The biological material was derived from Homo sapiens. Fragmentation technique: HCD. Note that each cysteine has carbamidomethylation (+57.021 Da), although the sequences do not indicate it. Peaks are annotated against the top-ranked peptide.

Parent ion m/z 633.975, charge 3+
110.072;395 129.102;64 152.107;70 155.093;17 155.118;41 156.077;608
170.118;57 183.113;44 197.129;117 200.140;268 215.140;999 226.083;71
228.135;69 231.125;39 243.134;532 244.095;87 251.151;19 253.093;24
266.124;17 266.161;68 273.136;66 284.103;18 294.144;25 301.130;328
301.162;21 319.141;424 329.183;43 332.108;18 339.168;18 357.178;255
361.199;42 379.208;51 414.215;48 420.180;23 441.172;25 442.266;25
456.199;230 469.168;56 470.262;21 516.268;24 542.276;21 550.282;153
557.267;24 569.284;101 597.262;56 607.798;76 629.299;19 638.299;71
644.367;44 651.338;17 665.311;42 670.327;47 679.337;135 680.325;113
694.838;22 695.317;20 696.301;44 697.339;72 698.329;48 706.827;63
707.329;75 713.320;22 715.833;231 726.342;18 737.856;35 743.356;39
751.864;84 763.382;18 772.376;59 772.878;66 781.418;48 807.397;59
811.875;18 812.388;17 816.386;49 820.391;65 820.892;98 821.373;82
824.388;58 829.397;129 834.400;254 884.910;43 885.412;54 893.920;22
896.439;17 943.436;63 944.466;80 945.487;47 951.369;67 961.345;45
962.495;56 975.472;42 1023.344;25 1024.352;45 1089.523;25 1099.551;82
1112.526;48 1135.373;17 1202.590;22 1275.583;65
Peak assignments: 110.072 = immonium H | 156.077 = y1+ | 200.140 = NI-CO internal | 215.140 = a2+ | 226.083 = EN-H2O internal | 228.135 = NI internal | 243.134 = b2+ | 244.095 = EN internal | 251.151 = IH internal | 253.093 = DH internal | 266.124 = HQ internal | 266.161 = HK internal | 301.130 = y2-H2O+ | 319.141 = y2+ | 329.183 = a3+ | 332.108 = TDD internal | 339.168 = b3-H2O+ | 357.178 = b3+ | 379.208 = HQI internal | 414.215 = IHY internal | 442.266 = a4+ | 456.199 = y3+ | 469.168 = TDDH internal | 470.262 = b4+ | 516.268 = HQIH internal | 542.276 = QIHY internal | 550.282 = y8++ | 569.284 = y4+ | 607.798 = y9++ | 665.311 = y10++ | 697.339 = y5+ | 706.827 = y11-H2O++ | 707.329 = y11-H2O++ iso1 | 715.833 = y11++ | 772.376 = y12++ | 772.878 = y12++ iso1 | 820.391 = y13-H2O++ | 820.892 = y13-H2O++ iso1 | 829.397 = y13++ | 834.400 = y6+ | 884.910 = y14-H2O++ | 885.412 = y14-NH3++ | 893.920 = y14++ | 962.495 = y7+ | 1099.551 = y8+
Putative peptide: LENITDDHKHQIHYH
Confidence in the match: 99%
Modifications: none
Molecular formula: C83H122N26O26
Theoretical neutral mass: 1898.9024 Da
Intensity explained: 72%
Cleavages seen: 14 of 14
Taxon: Homo sapiens
Measured neutral mass: 1898.903 Da
Residues the ladder does not order: none